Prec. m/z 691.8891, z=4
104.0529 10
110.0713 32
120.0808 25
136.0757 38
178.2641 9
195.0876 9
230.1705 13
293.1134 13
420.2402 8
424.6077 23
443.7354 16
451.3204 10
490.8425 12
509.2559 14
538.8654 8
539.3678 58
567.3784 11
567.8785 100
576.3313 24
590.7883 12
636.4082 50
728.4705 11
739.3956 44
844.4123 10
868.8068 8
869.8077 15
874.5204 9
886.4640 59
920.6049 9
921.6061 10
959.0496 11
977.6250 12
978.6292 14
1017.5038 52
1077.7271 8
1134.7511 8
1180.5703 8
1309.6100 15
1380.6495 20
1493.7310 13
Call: (+304.21)-DGVYFMYEALHGPPK(+304.21)K(+304.21), 99%
Mods: a TMTpro tag on the N-terminus, a TMTpro tag on K15 and a TMTpro tag on K16
Formula: C111[13C]21H201N23[15N]6O32S
Bond coverage: 13 of 15
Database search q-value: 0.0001
Source protein: Adenylosuccinate synthetase isozyme 1 (Adss1, P28650)
Protein positions: 234-249
Precursor neutral mass: 2763.527 Da
Order not fixed by the main ion series: G2-V3, P14-K15
Fragment ions:
567.8785  y5++
886.4640  b5
539.3678  y4++
1017.5038  b6
636.4082  y6++
739.3956  b4
136.0757  immonium Y
110.0713  immonium H
120.0808  immonium F
576.3313  b3
424.6077  y6+++
1380.6495  b9
1309.6100  b8
293.1134  int(YE)
1493.7310  b10
490.8425  y3++
728.4705  y8++
451.3204  y1
104.0529  immonium M
844.4123  b12++
874.5204  y10++
195.0876  int(HG)
1077.7271  y4
420.2402  b1
1134.7511  y5
1180.5703  b7

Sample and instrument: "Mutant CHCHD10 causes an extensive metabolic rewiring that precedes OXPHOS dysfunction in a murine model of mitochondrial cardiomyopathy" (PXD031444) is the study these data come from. Sample origin: Mus musculus. Experimental condition: material: heart. Proteolysis was carried out with trypsin. Setup: Orbitrap Fusion Lumos, HCD.